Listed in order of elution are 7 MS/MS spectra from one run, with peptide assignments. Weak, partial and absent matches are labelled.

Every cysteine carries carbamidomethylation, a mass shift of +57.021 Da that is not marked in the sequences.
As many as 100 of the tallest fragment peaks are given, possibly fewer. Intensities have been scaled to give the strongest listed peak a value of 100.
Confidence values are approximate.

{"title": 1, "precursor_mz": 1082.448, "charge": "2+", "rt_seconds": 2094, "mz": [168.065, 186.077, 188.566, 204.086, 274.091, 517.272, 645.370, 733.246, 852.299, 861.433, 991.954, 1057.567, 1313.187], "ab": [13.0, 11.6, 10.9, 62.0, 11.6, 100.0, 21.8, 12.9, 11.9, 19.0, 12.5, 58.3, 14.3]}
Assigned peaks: [(517.27, "y_5"), (645.37, "y_6"), (733.25, "b_7-H2O"), (852.30, "b_8"), (861.43, "y_8"), (1057.57, "y_10")]
Candidate sequences:
1) EM[+15.9949]SGSNETSS[+79.9663]PVSEKPSASR selected as M+1 - fair
2) EM[+15.9949]SGSNETS[+79.9663]SPVSEKPSASR selected as M+1 - speculative
3) EM[+15.9949]S[+79.9663]GSNETSSPVSEKPSASR selected as M+1 - speculative
4) EM[+15.9949]SGS[+79.9663]NETSSPVSEKPSASR selected as M+1 - speculative

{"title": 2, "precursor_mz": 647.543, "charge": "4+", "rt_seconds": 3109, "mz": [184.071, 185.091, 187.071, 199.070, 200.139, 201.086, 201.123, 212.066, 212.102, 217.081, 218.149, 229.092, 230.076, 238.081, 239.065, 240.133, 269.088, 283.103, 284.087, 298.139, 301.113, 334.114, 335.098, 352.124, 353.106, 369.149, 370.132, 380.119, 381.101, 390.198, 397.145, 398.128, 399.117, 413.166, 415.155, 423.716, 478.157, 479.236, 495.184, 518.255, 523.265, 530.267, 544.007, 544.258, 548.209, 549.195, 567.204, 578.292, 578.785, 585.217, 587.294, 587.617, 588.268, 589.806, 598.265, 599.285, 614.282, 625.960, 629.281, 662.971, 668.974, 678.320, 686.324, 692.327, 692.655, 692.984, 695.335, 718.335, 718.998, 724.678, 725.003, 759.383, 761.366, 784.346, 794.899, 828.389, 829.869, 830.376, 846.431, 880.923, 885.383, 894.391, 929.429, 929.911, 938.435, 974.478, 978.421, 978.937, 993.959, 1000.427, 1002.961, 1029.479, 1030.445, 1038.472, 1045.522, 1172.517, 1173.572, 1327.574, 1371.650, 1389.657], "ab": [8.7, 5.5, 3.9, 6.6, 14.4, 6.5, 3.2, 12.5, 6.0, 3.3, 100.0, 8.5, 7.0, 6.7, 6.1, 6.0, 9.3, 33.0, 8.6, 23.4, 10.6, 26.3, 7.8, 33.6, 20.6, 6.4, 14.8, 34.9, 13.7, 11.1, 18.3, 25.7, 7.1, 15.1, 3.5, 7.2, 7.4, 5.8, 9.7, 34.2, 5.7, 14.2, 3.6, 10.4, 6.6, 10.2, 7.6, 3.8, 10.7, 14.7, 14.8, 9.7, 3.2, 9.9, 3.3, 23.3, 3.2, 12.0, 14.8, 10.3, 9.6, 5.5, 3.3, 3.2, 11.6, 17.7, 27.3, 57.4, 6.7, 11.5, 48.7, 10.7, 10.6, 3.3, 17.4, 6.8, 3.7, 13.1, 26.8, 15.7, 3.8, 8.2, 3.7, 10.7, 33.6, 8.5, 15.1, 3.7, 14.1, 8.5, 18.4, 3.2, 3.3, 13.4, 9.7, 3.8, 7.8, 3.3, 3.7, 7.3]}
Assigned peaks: none made
Candidate sequences: not identified

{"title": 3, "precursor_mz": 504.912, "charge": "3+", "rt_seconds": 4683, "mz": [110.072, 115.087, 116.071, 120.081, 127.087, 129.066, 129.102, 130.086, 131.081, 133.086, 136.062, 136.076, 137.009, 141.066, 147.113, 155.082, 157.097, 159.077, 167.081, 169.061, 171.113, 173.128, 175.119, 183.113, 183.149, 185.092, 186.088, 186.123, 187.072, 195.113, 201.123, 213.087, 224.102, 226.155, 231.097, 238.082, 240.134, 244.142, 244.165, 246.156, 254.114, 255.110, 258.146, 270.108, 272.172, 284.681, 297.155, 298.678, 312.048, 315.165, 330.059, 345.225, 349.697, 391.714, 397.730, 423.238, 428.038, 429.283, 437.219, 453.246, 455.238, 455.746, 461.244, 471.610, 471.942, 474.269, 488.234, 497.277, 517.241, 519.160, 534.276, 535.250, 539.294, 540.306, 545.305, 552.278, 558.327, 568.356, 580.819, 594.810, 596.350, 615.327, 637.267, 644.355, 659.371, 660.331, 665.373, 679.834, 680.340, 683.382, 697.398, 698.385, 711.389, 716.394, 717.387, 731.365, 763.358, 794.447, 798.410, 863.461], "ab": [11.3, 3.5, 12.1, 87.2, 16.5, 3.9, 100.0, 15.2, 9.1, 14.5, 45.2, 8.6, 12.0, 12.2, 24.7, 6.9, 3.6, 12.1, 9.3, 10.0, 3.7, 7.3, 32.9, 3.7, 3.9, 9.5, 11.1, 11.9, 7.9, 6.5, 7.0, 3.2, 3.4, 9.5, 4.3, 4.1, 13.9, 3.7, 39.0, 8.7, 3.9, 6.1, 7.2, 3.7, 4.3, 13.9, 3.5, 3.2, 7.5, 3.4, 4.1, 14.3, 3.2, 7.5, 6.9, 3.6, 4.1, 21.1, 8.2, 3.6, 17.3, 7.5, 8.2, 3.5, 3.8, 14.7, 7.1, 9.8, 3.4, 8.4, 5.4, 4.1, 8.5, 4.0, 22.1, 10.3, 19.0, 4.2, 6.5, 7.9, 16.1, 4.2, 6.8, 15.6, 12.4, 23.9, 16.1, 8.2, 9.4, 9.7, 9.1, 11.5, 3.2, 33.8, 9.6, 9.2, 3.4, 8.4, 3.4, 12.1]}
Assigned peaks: [(175.12, "y_1"), (244.14, "b_2"), (246.16, "y_2"), (298.68, "b_6-H3PO4^2+"), (345.23, "y_3"), (474.27, "y_4"), (545.31, "y_5"), (596.35, "b_6-H3PO4"), (660.33, "y_6"), (683.38, "b_7-H3PO4"), (731.37, "y_7"), (763.36, "b_7-H2O")]
Candidate sequences:
1) SRLAS[+79.9663]VSADAEVAR selected as M+1 - fair
2) S[+79.9663]RLASVSADAEVAR selected as M+1 - speculative
Probably co-isolated: ANS[+79.9663]PSLFGTEGKPK (3+), giving y_1 147.11, b_2 186.09, y_2 244.17, y_4 429.28, y_5 558.33, y_6 659.37, y_7 716.39, y_8 863.46

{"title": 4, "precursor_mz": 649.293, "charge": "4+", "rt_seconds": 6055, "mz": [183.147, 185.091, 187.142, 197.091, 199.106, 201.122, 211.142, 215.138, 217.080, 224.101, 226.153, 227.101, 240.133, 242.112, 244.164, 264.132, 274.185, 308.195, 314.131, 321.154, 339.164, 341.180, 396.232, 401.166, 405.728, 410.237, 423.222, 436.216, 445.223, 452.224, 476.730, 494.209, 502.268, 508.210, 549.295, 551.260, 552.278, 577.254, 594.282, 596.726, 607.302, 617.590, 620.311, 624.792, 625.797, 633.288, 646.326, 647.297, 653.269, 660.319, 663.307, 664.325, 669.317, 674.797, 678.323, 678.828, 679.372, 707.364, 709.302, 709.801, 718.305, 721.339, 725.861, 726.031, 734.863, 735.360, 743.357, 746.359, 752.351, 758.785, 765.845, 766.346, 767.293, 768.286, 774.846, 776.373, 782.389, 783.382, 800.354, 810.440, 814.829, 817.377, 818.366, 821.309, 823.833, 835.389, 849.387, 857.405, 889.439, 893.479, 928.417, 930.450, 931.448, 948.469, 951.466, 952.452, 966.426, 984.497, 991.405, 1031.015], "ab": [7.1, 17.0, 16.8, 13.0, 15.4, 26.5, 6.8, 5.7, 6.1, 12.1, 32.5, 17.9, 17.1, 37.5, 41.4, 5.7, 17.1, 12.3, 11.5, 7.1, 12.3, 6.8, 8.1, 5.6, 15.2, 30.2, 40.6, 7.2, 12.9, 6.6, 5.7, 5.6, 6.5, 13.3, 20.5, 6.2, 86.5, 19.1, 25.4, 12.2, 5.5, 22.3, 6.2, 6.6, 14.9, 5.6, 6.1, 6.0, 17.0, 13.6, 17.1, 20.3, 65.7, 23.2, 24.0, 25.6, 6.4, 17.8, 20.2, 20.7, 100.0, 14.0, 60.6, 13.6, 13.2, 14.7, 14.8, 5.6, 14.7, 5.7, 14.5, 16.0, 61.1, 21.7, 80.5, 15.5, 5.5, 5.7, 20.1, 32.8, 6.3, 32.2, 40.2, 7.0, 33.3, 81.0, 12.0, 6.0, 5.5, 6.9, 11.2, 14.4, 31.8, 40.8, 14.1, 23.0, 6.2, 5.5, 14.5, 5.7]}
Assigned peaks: [(183.15, "int(PL-CO)"), (185.09, "int(PS)"), (201.12, "int(LS)"), (211.14, "int(PL)"), (224.10, "b_3-H2O"), (226.15, "y_2-H2O"), (242.11, "b_3"), (244.16, "y_2"), (308.20, "int(PPL)"), (321.15, "b_4-H2O"), (339.16, "b_4"), (410.24, "y_4-H3PO4"), (423.22, "int(PPLN[+0.9840])"), (436.22, "b_5"), (445.22, "y_7-H3PO4^2+"), (494.21, "y_7^2+"), (508.21, "y_4"), (549.30, "b_6"), (551.26, "y_9-H3PO4^2+"), (577.25, "int(RRS[+79.9663]P)"), (594.28, "int(PPLN[+0.9840]GN)"), (607.30, "int(PSPPLN[+0.9840])"), (624.79, "precursor-H3PO4^4+"), (647.30, "b_7-NH3"), (664.33, "b_7"), (674.80, "y_11-H3PO4^2+"), (718.31, "y_12-H3PO4^2+"), (721.34, "b_8"), (758.79, "y_12-NH3^2+"), (767.29, "y_12^2+"), (774.85, "y_13-H3PO4^2+"), (814.83, "y_13-H2O^2+"), (817.38, "b_9-H2O"), (818.37, "b_9-NH3"), (823.83, "y_13^2+"), (835.39, "b_9"), (889.44, "y_7-H3PO4"), (931.45, "b_10-NH3"), (948.47, "b_10"), (951.47, "b_18-H2O^2+")]
Candidate sequences:
1) GPSPPLN[+0.9840]GNILSCSPDRRS[+79.9663]PS[+79.9663]PK - good

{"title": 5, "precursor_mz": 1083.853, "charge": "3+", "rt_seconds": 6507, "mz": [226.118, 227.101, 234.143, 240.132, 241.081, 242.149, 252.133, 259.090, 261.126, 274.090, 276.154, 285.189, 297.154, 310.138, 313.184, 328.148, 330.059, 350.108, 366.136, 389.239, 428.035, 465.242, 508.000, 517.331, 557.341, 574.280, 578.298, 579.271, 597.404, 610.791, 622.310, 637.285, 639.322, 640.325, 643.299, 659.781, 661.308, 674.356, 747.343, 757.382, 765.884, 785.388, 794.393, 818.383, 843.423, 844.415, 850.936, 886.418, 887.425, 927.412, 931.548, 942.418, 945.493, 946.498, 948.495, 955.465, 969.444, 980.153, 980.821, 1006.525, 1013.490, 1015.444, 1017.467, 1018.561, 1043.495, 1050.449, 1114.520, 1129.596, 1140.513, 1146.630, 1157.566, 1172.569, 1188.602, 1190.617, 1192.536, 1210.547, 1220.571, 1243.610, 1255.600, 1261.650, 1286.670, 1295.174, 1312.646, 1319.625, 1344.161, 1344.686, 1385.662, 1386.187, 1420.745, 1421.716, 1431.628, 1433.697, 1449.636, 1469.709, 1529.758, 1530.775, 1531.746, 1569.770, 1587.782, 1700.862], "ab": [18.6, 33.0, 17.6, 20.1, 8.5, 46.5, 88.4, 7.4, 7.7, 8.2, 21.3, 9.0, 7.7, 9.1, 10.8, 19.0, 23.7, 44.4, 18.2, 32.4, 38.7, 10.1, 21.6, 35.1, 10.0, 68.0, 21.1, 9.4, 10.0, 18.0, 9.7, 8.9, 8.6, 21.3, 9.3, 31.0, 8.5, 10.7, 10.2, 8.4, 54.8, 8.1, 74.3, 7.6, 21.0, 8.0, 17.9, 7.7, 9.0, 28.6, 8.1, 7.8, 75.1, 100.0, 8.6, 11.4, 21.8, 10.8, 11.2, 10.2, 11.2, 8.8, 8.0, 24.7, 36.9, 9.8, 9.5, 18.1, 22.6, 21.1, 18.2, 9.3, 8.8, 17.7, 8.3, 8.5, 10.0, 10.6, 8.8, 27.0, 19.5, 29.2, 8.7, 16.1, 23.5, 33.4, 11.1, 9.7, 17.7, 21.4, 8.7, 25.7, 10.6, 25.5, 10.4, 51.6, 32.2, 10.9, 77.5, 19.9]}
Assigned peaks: [(276.15, "y_2"), (350.11, "int(PAT[+79.9663])"), (389.24, "y_3"), (465.24, "b_5-H3PO4"), (517.33, "y_4"), (765.88, "y_14^2+"), (785.39, "y_15-H2O^2+"), (794.39, "y_15^2+"), (850.94, "y_16^2+"), (931.55, "y_8"), (1018.56, "y_9"), (1129.60, "y_10-NH3"), (1140.51, "b_11-H2O"), (1146.63, "y_10"), (1261.65, "y_11"), (1295.17, "y_25-H3PO4^2+"), (1344.16, "y_25^2+"), (1385.66, "y_26-H3PO4^2+"), (1433.70, "y_13"), (1469.71, "y_28-H3PO4^2+"), (1530.78, "y_14"), (1569.77, "y_15-H2O"), (1587.78, "y_15"), (1700.86, "y_16")]
Candidate sequences:
1) NVPAT[+79.9663]PPRTGSPLT[+79.9663]IGPGN[+0.9840]DQSATEIKIEK - good

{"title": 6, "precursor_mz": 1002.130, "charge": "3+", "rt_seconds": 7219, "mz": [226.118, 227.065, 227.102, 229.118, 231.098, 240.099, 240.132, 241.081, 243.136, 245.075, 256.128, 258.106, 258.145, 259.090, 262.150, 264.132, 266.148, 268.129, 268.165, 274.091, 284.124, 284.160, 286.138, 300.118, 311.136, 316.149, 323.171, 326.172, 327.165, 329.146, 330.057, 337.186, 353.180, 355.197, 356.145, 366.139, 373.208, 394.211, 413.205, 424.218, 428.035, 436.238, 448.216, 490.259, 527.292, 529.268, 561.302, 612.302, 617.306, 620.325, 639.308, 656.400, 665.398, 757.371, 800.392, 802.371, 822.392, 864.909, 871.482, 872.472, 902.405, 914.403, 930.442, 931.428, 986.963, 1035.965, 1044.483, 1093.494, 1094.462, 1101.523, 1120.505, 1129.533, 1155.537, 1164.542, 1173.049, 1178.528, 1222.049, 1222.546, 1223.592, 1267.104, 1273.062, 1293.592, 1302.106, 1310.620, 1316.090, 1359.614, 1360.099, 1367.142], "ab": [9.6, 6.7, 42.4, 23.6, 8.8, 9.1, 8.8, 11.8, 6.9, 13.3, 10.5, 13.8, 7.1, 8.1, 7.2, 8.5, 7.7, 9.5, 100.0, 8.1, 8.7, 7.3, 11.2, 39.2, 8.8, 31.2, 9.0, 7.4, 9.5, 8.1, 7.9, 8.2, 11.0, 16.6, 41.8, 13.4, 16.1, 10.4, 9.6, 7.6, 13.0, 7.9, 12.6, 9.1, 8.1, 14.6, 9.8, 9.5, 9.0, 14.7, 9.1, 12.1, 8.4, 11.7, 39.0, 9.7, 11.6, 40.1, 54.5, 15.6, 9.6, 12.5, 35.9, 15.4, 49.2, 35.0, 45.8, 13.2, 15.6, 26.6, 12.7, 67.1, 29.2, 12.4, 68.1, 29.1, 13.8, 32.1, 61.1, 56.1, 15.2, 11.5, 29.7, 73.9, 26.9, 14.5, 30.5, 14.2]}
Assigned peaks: [(226.12, "int(PQ)"), (229.12, "int(LD)"), (243.14, "int(EI)"), (258.15, "int(SGL)"), (262.15, "y_2"), (268.17, "b_3-H2O"), (316.15, "int(EVS)"), (355.20, "b_4-H2O"), (373.21, "b_4"), (436.24, "y_7^2+"), (490.26, "y_4"), (527.29, "y_9-H3PO4^2+"), (620.33, "y_11-H3PO4^2+"), (864.91, "y_16-H3PO4^2+"), (871.48, "y_7"), (930.44, "y_17-H3PO4^2+"), (986.96, "y_18-H3PO4^2+"), (1035.97, "y_18^2+"), (1044.48, "y_19-H3PO4^2+"), (1093.49, "y_19^2+"), (1129.53, "y_21-H3PO4^2+"), (1173.05, "y_22-H3PO4^2+"), (1178.53, "y_21^2+"), (1222.05, "y_22^2+"), (1222.55, "y_22^2+ iso1"), (1223.59, "y_23-H3PO4^2+"), (1267.10, "y_24-H3PO4^2+"), (1310.62, "y_25-H3PO4^2+"), (1316.09, "y_24^2+"), (1359.61, "y_25^2+"), (1367.14, "y_26-H3PO4^2+")]
Candidate sequences:
1) ATLSSTSGLDLMSESGEGEIS[+79.9663]PQREVSR selected as M+1 - firm

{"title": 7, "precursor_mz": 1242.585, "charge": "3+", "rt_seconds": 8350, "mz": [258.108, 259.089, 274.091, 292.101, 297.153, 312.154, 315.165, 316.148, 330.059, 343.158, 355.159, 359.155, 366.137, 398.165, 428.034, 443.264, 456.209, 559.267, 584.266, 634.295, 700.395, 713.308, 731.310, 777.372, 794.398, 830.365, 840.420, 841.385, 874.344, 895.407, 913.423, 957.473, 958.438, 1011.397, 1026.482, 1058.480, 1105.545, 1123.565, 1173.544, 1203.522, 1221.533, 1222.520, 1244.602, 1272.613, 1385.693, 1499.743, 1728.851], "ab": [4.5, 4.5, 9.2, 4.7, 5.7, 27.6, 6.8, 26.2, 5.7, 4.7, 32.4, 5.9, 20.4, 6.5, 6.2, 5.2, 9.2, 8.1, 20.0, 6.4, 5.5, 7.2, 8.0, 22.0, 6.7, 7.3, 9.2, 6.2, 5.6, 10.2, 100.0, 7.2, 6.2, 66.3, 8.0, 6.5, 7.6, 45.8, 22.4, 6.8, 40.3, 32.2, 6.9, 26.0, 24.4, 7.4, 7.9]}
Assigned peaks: [(258.11, "int(EQ)"), (297.15, "b_4-H2O"), (315.17, "b_4"), (355.16, "int(PEQ)"), (359.16, "int(EQT)"), (398.17, "int(PAGGD)"), (443.26, "b_5"), (456.21, "int(PEQT)"), (559.27, "y_5-H3PO4"), (584.27, "int(PEQTQ)"), (713.31, "int(PEQTQE)"), (840.42, "b_10"), (913.42, "y_8-H3PO4"), (957.47, "b_21^2+"), (1011.40, "y_8"), (1026.48, "b_12-H2O"), (1123.57, "y_10-H3PO4"), (1173.54, "b_13"), (1203.52, "y_10-H2O"), (1221.53, "y_10"), (1272.61, "b_14"), (1385.69, "b_15"), (1499.74, "b_16"), (1728.85, "b_19")]
Candidate sequences:
1) VGGTKPAGGDFGEVLNSAANASATTTEPLPEQTQES[+79.9663]L selected as M+1 - tentative
2) VGGTKPAGGDFGEVLNSAANASATTTEPLPEQT[+79.9663]QESL selected as M+1 - speculative

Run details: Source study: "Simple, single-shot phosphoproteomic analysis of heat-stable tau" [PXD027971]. The study covers Macaca mulatta and Rattus norvegicus. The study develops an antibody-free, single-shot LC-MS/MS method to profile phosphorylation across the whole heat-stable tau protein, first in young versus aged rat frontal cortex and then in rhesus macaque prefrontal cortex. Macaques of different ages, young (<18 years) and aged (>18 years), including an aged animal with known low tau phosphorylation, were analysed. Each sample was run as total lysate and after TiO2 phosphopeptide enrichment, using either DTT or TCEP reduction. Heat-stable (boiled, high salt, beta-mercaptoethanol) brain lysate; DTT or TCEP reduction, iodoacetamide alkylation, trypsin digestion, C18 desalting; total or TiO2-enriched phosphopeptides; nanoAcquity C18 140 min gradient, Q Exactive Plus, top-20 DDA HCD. Sample conditions: material: dorsolateral prefrontal cortex; time: 15.5 years of age; age group: young; extract: heat-stable fraction, TiO2 phosphopeptide enrichment. Digestion protease: trypsin.